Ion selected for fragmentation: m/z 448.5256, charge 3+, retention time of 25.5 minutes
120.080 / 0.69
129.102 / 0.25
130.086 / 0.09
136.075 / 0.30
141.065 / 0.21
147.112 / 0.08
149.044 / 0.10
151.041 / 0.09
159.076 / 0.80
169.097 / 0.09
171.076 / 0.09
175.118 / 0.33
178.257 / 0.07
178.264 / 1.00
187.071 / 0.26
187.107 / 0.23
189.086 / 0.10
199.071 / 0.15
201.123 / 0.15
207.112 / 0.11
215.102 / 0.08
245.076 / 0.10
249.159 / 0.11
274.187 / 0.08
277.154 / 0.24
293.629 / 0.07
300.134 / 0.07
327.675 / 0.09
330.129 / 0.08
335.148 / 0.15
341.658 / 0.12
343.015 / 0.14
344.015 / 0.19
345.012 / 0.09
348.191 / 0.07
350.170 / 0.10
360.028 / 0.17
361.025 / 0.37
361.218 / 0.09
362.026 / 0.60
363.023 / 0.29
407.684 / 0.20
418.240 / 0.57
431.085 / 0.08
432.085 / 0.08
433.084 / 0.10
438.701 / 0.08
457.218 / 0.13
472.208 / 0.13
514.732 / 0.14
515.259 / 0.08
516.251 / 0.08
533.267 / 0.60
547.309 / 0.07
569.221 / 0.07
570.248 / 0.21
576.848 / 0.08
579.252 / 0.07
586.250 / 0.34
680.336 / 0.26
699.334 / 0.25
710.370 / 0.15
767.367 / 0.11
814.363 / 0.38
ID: DAEDVDLNHC[Carbamidomethyl]R, 99%
Mods: carbamidomethylation on C10; Monoisotopic mass: 1342.5572 Da; Matched intensity: 30%; Bond coverage: 9 of 10; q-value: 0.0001
Annotated peaks:
159.076	a2
175.118	y1
187.071	b2
293.629	y4 2+
330.129	DVD internal
335.148	y2
341.658	y5-NH3 2+
350.170	y5 2+
407.684	y6 2+
457.218	y7 2+
472.208	y3
514.732	y8 2+
569.221	y4-NH3
570.248	y9-H2O 2+
579.252	y9 2+
586.250	y4
699.334	y5
814.363	y6

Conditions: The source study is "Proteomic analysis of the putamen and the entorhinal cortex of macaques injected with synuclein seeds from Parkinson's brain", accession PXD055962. Recorded for this sample: organism: Papio (baboon). Cleaved with trypsin. The peptide ions were fragmented by HCD; the mass spectrometer was Orbitrap Fusion Lumos.